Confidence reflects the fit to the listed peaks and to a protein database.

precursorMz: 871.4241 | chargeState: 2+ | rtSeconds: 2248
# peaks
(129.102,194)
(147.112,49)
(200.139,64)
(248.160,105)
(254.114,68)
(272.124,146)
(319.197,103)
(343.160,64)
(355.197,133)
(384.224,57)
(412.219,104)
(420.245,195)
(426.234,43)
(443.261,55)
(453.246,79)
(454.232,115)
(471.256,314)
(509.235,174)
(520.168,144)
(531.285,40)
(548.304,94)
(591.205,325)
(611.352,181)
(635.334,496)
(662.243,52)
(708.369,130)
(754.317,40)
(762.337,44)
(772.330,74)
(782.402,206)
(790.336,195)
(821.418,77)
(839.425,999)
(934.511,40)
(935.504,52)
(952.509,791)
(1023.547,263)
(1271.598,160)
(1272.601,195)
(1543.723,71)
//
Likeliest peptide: KAPSSPC[+47.9847]ALGFSQTATK
P(correct): 90%
Modified residues: trioxidation on C7; Formula: C73H120N20O27S; Calculated monoisotopic mass: 1740.8352 Da; Error: -0.9 ppm; Share of listed intensity explained: 84%; Bonds covered: 13 of 16; Protein match: PCI domain-containing protein (SMACR_03664, A0A8S9A1V5); Position in protein: 329-345; Neutral mass: 1740.834 Da
Fragment annotation:
mz,ion
839.425,y8
952.509,y9
635.334,y6
591.205,internal-PSSPC[+47.9847]A
471.256,b5
1023.547,y10
782.402,y7
790.336,b8
420.245,y4
1272.601,y12 isotope
129.102,y1-18
1271.598,y12
272.124,internal-PSS
520.168,internal-PSSPC[+47.9847]
454.232,b5-17
248.160,y2
319.197,y3
548.304,y5
453.246,b5-18
821.418,y8-18
772.330,b8-18
254.114,internal-PSS-18
200.139,b2
343.160,internal-APSS
384.224,b4
443.261,a5
147.112,y1

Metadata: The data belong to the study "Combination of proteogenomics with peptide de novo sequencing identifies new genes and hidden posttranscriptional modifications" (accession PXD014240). This sample is of Sordaria macrospora origin. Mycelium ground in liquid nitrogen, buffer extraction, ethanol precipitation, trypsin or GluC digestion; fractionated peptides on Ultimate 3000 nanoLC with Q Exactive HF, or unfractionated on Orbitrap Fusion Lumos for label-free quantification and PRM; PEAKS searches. The sample: strain: R19027 (wild type); genotype: wild type; genome: PRJNA391581; material: mycelium; time: 7 days; medium: BMM liquid medium; method: trypsin digestion, pH 8. Proteins were subjected to digestion with trypsin.